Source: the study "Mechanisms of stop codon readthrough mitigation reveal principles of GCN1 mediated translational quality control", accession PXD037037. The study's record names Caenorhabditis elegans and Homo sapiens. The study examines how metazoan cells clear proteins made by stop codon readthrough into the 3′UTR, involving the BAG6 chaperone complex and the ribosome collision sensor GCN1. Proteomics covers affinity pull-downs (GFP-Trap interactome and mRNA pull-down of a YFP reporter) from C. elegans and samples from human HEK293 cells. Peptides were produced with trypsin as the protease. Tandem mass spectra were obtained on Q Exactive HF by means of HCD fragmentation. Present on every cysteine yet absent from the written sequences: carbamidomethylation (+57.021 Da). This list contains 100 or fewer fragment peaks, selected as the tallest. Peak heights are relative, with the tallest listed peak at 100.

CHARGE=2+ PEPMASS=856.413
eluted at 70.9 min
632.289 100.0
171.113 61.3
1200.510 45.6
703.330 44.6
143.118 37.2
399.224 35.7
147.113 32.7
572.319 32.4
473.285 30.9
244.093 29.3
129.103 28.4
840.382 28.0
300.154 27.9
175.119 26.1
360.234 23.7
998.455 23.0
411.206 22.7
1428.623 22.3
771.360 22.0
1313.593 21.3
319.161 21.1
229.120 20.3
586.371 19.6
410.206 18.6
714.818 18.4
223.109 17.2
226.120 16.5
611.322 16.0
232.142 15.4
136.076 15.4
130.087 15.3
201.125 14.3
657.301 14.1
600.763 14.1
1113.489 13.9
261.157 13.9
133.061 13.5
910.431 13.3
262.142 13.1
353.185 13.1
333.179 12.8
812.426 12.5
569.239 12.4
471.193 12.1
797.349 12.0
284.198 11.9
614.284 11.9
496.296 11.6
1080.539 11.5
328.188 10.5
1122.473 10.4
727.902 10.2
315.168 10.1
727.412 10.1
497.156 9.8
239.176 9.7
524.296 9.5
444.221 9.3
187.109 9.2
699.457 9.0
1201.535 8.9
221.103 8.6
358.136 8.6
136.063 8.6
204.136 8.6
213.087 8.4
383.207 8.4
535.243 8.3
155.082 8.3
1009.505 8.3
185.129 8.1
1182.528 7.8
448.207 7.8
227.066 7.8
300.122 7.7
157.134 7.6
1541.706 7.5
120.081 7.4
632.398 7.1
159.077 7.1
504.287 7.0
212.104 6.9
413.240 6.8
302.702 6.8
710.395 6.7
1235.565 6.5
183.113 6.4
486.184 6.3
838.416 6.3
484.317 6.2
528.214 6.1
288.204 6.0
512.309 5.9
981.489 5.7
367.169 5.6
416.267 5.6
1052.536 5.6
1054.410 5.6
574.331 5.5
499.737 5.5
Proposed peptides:
  VALDLSDSAHAPSEGDK	near certain
Formula: C71H114N20O29
Calculated mass: 1710.8061 Da
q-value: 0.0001
From protein: Dynein heavy chain, cytoplasmic (dhc-1, Q19020)
Protein positions: 1269-1285
Organism: Caenorhabditis elegans
Measured neutral mass: 1710.811 Da
Order not fixed by the main ion series: V1-A2, S8-A9
Explained peaks: 129.103: y1-H2O, 130.087: y1-NH3, 143.118: a2, 147.113: y1, 157.134: int(AL-CO), 159.077: int(SA), 171.113: b2, 183.113: int(LS-H2O), 185.129: int(AL), 201.125: int(LS), 229.120: int(LD), 262.142: y2, 284.198: b3, 300.154: int(ALD), 319.161: y3, 399.224: b4, 413.240: int(ALDL), 448.207: y4, 484.317: a5, 486.184: int(PSEGD), 499.737: y10(2+), 512.309: b5, 535.243: y5, 600.763: y12(2+), 614.284: y6-H2O, 632.289: y6, 657.301: y13(2+), 703.330: y7, 714.818: y14(2+), 771.360: y15(2+), 840.382: y8, 998.455: y10, 1009.505: b10, 1052.536: a11, 1080.539: b11, 1113.489: y11, 1200.510: y12, 1313.593: y13, 1428.623: y14, 1541.706: y15